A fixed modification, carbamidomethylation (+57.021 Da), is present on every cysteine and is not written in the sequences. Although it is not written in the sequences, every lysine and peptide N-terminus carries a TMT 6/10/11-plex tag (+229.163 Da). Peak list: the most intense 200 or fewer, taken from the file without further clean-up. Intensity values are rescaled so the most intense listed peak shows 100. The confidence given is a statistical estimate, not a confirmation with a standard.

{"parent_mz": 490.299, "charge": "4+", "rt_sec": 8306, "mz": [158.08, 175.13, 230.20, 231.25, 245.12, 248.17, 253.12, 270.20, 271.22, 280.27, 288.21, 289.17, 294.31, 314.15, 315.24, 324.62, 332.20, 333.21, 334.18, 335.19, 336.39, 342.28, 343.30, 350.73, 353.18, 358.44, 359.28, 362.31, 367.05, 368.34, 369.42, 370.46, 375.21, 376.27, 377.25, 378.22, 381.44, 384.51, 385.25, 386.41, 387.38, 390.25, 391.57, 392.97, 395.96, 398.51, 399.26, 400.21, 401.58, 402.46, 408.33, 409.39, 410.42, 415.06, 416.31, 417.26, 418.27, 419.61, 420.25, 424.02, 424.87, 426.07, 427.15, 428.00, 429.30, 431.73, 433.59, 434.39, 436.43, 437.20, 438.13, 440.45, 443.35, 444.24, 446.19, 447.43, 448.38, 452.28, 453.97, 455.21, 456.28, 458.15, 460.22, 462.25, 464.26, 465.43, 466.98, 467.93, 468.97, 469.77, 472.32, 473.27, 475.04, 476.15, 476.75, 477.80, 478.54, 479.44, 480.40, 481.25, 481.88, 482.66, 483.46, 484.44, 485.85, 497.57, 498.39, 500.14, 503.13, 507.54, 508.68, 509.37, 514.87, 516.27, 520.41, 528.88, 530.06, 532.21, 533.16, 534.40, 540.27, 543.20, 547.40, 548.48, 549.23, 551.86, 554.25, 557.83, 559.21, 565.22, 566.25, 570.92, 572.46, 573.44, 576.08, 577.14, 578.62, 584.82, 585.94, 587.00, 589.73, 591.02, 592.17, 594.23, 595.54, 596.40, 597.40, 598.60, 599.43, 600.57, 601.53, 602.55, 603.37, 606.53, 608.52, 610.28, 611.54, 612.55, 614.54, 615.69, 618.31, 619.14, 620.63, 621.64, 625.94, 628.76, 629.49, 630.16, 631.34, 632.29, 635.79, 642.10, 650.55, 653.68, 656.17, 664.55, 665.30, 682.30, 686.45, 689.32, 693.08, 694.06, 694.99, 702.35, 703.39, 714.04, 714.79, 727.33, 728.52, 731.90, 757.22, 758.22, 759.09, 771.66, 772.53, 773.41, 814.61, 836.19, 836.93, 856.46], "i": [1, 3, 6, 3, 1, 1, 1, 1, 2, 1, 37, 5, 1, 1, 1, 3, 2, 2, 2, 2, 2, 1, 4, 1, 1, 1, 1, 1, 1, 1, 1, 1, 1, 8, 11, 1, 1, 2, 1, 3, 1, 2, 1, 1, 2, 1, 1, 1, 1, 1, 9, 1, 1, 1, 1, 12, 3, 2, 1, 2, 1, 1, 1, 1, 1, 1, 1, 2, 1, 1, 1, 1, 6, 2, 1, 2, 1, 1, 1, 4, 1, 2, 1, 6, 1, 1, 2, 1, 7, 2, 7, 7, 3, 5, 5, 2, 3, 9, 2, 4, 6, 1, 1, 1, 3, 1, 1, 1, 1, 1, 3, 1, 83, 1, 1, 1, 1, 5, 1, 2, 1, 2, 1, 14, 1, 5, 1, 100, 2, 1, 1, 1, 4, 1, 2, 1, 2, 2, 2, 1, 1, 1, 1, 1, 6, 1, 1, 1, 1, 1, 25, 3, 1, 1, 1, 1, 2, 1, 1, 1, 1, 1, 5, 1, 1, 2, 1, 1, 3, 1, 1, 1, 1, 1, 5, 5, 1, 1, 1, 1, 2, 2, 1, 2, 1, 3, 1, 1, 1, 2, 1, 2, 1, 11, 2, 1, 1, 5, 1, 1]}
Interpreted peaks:
557.83 b11+++
514.87 b10+++
288.21 y2
417.26 y3
771.66 b10++
408.33 b3++
836.19 b11++
532.21 y4
664.55 b8++
572.46 y10++
175.13 y1
714.04 b9++
418.27 y3 13C
631.34 y5
702.35 y6
533.16 y4 13C
632.29 y5 13C
703.39 y6 13C
Candidate sequences:
1) KLDRLTAAVDELR: 0.99
Chemical formula: C80[13C]8H154N22[15N]2O25 | Intensity explained: 45% | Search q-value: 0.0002 | Species: Rattus norvegicus | Measured neutral mass: 1957.167 Da | Residues whose order the peaks leave open: K1-D3, R4-A7

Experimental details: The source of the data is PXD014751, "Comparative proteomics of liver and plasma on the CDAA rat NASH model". The sample was sourced from Rattus norvegicus. Experimental condition: strain: Han Wistar (RjHan:WI); time: 12 weeks on diet; diet: CDAA and CSAA animals mixed in one TMT plex. Proteolytic enzyme: trypsin. Instrument = Orbitrap Fusion Lumos; fragmentation = CID. MS2 resolution: low (0.5 m/z tolerance).